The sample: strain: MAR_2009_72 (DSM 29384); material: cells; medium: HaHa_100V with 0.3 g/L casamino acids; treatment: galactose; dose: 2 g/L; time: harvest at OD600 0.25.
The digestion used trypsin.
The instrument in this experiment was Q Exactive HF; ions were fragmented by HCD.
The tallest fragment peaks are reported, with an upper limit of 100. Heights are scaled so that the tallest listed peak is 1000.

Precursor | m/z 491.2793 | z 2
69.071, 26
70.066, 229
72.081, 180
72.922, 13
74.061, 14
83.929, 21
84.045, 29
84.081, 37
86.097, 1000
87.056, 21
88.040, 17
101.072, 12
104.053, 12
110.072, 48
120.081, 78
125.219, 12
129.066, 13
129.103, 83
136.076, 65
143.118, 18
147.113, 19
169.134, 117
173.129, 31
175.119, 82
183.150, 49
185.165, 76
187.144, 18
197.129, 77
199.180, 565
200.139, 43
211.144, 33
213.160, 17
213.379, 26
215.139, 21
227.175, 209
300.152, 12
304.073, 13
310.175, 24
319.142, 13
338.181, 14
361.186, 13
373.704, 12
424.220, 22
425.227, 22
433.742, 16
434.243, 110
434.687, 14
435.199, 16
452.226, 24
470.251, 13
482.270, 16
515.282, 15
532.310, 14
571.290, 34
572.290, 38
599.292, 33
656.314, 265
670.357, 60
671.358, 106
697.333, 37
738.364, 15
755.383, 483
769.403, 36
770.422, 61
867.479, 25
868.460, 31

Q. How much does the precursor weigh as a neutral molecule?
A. 980.544 Da, i.e. (m/z − 1.00728) × 2.

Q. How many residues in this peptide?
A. 8 amino acid residues.

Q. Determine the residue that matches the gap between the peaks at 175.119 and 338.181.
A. Spacing 163.062 -> tyrosine (Y), residue mass 163.063.

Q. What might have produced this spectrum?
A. LIVGFNYR
Match confidence: very strong
Other contenders: nothing close

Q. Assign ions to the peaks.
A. 72.081 imm. V | 86.097 imm. L/I | 87.056 imm. N | 120.081 imm. F | 136.076 imm. Y | 175.119 y1+ | 185.165 IV-CO internal | 199.180 a2+ | 213.160 IV internal | 227.175 b2+ | 300.152 y4++ | 319.142 GFN internal | 338.181 y2+ | 435.199 y3-NH3+ | 452.226 y3+ | 482.270 parent-H2O++ | 599.292 y4+ | 656.314 y5+ | 755.383 y6+ | 868.460 y7+

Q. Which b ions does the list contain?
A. b2.

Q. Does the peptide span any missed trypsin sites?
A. None present.

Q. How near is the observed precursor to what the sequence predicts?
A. Theoretical m/z 491.2795; mass error -0.3 ppm.